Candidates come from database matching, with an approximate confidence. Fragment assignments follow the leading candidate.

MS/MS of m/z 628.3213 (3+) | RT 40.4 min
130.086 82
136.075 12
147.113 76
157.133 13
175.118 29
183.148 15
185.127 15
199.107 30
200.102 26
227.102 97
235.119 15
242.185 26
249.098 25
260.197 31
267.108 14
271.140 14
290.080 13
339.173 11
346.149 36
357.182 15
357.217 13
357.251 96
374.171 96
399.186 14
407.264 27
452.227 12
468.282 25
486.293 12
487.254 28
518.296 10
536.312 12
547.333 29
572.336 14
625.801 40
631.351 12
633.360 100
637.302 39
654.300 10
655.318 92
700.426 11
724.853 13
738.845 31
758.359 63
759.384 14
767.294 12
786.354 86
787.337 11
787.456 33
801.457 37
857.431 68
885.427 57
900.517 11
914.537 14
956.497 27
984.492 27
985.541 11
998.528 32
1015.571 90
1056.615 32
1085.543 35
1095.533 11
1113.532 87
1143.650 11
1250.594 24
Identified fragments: 147.113 y1+, 260.197 y2+, 407.264 y3+, 536.312 y4+, 633.360 y5+, 998.528 y8+, 655.318 b6+, 786.354 b7+, 885.427 b8+, 984.492 b9+, 1113.532 b10+, 1250.594 b11+, 625.801 b11++, 738.845 b13++, 130.086 y1-NH3+, 242.185 y2-H2O+, 518.296 y4-H2O+, 339.173 b3-H2O+, 637.302 b6-H2O+, 1095.533 b10-H2O+, 758.359 a7+, 857.431 a8+, 956.497 a9+, 1085.543 a10+, 199.107 int. PE-CO, 227.102 int. PE, 235.119 int. HP, 249.098 int. EH-H2O, 267.108 int. EH, 374.171 int. PEF, 487.254 int. PEFL
Candidate: EARPNSMVVEHPEFLK
How sure: 99%
Modified residues: none
Mass error: +0.7 ppm
Intensity explained: 66%
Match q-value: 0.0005
Protein: Gelsolin (GSN, P06396)
Species: Homo sapiens
Neutral mass: 1881.942 Da
Order taken from the database: E1-S6

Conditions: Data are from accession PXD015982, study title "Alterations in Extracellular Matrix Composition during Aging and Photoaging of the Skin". Organism: Homo sapiens. The study examines how intrinsic aging and photoaging change the proteomic composition of the human dermal extracellular matrix. Skin from six donors in two groups (likely young and aged) was sampled at the hip, the inner arm (sun-protected) and the forearm (sun-exposed). Each sample was split into sequential cellular, soluble ECM and insoluble ECM fractions, which were analysed separately. Sample conditions: material: skin, hip; extract: cellular fraction (NaCl/CHAPS). Digestion enzyme: trypsin. Which instrument? LTQ Orbitrap Velos.